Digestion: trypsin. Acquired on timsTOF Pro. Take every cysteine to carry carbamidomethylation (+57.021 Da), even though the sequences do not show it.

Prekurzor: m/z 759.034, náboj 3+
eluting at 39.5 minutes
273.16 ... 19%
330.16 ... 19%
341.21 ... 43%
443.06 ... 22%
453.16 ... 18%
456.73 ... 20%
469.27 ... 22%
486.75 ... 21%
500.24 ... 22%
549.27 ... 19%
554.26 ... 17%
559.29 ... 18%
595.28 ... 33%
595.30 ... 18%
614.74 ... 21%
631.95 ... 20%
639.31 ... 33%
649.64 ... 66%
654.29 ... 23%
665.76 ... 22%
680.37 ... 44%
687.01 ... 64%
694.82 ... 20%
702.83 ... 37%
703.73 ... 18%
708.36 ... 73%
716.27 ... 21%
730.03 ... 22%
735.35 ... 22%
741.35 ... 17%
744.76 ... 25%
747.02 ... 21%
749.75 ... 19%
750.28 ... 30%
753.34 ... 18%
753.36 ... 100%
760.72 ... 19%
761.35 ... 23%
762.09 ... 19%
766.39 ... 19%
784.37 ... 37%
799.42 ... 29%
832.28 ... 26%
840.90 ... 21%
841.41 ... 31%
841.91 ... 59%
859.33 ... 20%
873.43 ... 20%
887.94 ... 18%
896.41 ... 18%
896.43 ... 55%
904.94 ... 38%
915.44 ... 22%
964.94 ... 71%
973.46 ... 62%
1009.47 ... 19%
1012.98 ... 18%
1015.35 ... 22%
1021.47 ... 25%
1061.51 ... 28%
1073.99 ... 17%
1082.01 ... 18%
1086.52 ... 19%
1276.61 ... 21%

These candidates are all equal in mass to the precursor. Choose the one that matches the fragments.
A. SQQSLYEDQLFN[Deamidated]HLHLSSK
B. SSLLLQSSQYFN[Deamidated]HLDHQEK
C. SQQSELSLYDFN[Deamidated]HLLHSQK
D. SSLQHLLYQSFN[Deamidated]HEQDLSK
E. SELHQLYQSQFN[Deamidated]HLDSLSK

E, that is, SELHQLYQSQFN[Deamidated]HLDSLSK. Matched b and y ions: 1 for A, 1 for B, 1 for C, 2 for D and 13 for E.

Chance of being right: 90%
Assignments:
y7 799.42
y9 1061.51
y10^2 595.30
y11 1276.61
y12^2 702.83
y13^2 784.37
y14^2 840.90
y15^2 904.94
y16^2 973.46
y17^3 687.01
b5 595.28
b6 708.36
b8^2 500.24
b9 1086.52
b16^2 964.94
b17^2 1021.47
y8-18 896.43
b17-17^2 1012.98
a6 680.37
precursor-17^3 753.36
y14^2 isotope 841.41
y14^2 2nd isotope 841.91